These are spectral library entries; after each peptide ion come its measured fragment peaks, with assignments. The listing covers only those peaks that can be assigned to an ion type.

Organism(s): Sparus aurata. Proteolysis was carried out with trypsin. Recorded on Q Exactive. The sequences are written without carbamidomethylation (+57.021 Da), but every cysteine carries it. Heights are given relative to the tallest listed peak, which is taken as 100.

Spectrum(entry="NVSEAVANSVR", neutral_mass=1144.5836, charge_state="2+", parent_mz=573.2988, peak_list={87.056: (5, "a1"), 175.119: (14, "y1"), 186.124: (100, "a2"), 214.119: (27, "b2"), 288.118: (6, "internal-SEA"), 475.261: (7, "y4"), 546.299: (26, "y5"), 645.369: (22, "y6"), 716.403: (24, "y7"), 845.443: (10, "y8"), 932.478: (47, "y9")})
Probability: 99%